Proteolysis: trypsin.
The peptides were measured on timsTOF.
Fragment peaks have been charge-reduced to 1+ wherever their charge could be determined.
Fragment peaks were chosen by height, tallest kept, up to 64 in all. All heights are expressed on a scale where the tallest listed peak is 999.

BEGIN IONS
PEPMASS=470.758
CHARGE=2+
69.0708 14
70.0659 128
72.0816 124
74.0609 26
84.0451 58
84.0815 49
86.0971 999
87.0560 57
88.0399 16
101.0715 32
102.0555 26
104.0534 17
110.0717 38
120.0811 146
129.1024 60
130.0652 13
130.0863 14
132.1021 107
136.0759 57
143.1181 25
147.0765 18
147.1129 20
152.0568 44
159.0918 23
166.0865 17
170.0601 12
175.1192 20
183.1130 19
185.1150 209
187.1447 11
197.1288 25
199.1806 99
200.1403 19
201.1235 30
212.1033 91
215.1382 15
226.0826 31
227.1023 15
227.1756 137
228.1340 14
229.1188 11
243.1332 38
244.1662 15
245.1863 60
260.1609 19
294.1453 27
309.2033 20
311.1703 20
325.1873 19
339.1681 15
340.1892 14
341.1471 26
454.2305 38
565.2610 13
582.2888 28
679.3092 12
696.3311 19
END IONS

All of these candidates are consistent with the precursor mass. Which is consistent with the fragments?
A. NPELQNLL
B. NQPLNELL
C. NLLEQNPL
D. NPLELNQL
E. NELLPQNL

A, peptide NPELQNLL.

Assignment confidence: confident
What each peak is: [(70.0659, "P immonium"), (84.0451, "E-18 immonium"), (86.0971, "L/I immonium"), (87.0560, "a1"), (101.0715, "Q immonium"), (102.0555, "E immonium"), (132.1021, "y1"), (200.1403, "internal NL-28"), (212.1033, "b2"), (215.1382, "internal EL-28"), (227.1023, "internal PE"), (227.1756, "y2-18"), (228.1340, "internal NL"), (243.1332, "internal EL"), (245.1863, "y2"), (340.1892, "internal PEL"), (341.1471, "b3"), (454.2305, "b4"), (565.2610, "b5-17"), (582.2888, "b5"), (679.3092, "b6-17"), (696.3311, "b6")]